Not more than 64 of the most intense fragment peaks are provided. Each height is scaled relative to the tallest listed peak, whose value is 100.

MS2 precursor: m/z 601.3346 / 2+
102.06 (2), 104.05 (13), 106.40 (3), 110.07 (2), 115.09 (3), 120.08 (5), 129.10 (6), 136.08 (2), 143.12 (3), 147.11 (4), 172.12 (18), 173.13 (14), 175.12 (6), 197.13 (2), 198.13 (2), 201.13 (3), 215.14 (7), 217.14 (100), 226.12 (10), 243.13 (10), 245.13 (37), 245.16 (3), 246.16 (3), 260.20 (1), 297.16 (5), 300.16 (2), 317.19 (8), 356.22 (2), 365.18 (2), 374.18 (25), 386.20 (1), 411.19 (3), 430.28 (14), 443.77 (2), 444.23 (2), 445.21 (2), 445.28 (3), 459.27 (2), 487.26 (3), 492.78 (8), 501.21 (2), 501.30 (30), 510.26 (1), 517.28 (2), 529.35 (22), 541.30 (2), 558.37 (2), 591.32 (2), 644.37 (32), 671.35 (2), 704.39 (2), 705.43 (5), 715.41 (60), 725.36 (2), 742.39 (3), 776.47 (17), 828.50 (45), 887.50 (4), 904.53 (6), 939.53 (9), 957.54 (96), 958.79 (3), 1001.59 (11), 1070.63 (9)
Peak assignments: 102.06 -> immonium E | 104.05 -> immonium M | 175.12 -> y1 | 215.14 -> int. IE-CO | 217.14 -> a2 | 243.13 -> int. IE | 245.13 -> b2 | 246.16 -> y2 | 317.19 -> y3 | 356.22 -> int. IEL | 374.18 -> b3 | 430.28 -> y4 | 459.27 -> a4 | 487.26 -> b4 | 529.35 -> y5 | 644.37 -> y6 | 715.41 -> y7 | 828.50 -> y8 | 939.53 -> y9-H2O | 957.54 -> y9 | 1070.63 -> y10
Likeliest peptide: MIELADVLAAR
Confidence in the match: 99%
Could also be: none close
PTMs: none
Theoretical neutral mass: 1200.6536 Da
Precursor error: +0.8 ppm
Explained intensity: 71%
Cleavages seen: 10 of 10
Precursor neutral mass: 1200.655 Da

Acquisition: Experimental condition: material: cells; genotype: wild type; treatment: electron donor: methanol; dose: 20 mM; medium: sulfate basal medium with cobalt and vitamin B12; time: mid-exponential phase. Peptides were generated by digestion with trypsin. Instrument: Orbitrap Exploris 480 (fragmentation by HCD).